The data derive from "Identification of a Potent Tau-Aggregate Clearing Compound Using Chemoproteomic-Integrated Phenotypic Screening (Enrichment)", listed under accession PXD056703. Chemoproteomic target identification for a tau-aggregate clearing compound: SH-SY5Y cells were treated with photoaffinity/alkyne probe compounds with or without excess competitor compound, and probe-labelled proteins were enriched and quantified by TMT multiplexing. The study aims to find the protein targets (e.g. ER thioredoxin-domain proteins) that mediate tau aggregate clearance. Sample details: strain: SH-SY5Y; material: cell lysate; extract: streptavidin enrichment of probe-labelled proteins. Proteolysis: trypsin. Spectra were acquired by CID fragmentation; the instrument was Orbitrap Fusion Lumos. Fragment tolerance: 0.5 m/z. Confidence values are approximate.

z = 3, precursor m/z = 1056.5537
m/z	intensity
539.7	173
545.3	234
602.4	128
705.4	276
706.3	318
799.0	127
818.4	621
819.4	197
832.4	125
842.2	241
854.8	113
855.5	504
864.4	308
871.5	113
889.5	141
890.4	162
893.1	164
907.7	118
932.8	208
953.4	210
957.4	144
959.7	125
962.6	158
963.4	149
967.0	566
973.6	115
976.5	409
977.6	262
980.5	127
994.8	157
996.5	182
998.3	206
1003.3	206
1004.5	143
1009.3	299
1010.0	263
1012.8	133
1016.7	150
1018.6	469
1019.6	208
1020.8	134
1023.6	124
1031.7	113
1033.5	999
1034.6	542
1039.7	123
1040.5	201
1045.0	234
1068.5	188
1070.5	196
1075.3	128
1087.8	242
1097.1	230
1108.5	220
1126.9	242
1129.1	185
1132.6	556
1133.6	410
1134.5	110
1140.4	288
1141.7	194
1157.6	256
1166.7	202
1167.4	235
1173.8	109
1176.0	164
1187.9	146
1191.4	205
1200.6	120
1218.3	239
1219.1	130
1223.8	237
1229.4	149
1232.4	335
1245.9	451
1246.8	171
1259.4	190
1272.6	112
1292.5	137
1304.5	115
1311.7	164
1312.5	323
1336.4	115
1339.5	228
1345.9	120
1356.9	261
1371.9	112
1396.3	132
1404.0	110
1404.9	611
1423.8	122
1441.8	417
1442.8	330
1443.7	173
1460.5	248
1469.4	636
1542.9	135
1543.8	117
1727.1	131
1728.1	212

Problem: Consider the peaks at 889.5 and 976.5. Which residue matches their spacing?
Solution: The step is 87.0; serine (S) has residue mass 87.0 and matches it.

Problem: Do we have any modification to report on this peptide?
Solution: Yes. To be listed: a TMT 6/10/11-plex tag on K9 and carbamidomethylation on C22.

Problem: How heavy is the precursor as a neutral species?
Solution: The m/z less the proton mass (1.00728), all multiplied by 3, is 3166.639 Da.

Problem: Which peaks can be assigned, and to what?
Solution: y5 = 545.3, y6 = 705.4, y7 = 818.4, y8 = 889.5, y9 = 976.5, y10 = 1033.5, y11 = 1132.6, y12 = 1245.9, y14 = 1441.8, y15 = 1542.9, y21^2+ = 1218.3, b8 = 953.4, b13^2+ = 864.4, b16^2+ = 1018.6, b18^2+ = 1097.1, b19^2+ = 1140.4, b21^2+ = 1232.4, b22^2+ = 1312.5, y8-18 = 871.5, b18-18^2+ = 1087.8, y7 iso1 = 819.4, y9 iso1 = 977.6, y10 iso1 = 1034.6, y11 iso1 = 1133.6, y12 iso1 = 1246.8, y14 iso1 = 1442.8, y15 iso1 = 1543.8

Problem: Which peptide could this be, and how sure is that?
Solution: ELLTEFGYK[TMT6plex]GEETPVIVGSALC[Carbamidomethyl]ALEGR
Match confidence: 99%

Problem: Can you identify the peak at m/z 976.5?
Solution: At m/z 976.5 the ion is y9, which denotes the last 9 residues (SALCALEGR), charge 1+.

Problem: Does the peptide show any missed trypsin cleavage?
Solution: The enzyme failed to cut after K9, giving a count of 1.

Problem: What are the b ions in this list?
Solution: b8, b13, b16, b18, b19, b21 and b22.